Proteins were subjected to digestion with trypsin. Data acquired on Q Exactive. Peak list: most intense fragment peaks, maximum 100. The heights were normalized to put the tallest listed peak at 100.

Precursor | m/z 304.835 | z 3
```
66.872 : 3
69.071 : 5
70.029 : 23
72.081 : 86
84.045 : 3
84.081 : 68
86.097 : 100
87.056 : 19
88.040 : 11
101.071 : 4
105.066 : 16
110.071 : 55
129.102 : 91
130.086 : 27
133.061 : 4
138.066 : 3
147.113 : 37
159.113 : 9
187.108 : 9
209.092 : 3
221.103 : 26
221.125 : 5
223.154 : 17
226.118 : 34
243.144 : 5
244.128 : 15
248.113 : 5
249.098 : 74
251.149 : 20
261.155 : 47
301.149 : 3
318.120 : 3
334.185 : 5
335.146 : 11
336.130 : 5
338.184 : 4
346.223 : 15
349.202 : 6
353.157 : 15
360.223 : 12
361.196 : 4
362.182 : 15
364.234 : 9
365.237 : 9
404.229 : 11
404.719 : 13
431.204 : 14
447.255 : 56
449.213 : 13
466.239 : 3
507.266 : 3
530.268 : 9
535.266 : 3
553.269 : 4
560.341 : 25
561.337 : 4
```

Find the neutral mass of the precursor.
Neutral mass: 911.483 Da; formula: (m/z − 1.00728) × 3.

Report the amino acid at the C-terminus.
Lysine, K.

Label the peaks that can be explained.
| m/z | ion |
|---|---|
| 147.113 | y1 +K |
| 261.155 | y2 +N |
| 360.223 | y3 +V |
| 447.255 | y4 +S |
| 560.341 | y5 +I |
| 349.202 | y6^2 +H |
| 353.157 | b3 +SQH |
| 466.239 | b4 +I |
| 553.269 | b5 +S |
| 129.102 | y1-H2O |
| 130.086 | y1-NH3 |
| 243.144 | y2-H2O |
| 244.128 | y2-NH3 |
| 404.229 | y7-H2O^2 |
| 404.719 | y7-NH3^2 |
| 335.146 | b3-H2O |
| 336.130 | b3-NH3 |
| 449.213 | b4-NH3 |
| 535.266 | b5-H2O |
| 159.113 | int. SV-CO |
| 187.108 | int. SV |
| 223.154 | int. HI-CO |
| 251.149 | int. HI |
| 301.149 | int. SVN |
| 338.184 | int. HIS |
| 72.081 | immonium V |
| 84.045 | immonium Q-NH3 |
| 84.081 | immonium K-NH3 |
| 86.097 | immonium L/I |
| 87.056 | immonium N |
| 101.071 | immonium Q |
| 110.071 | immonium H |

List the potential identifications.
SQHISVNK (prob. 0.99)

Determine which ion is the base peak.
m/z 86.097 is immonium L/I: the immonium ion of leucine or isoleucine.

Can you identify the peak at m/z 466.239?
mz=466.239; ion=b4; description=the first 4 residues (SQHI), charge 1+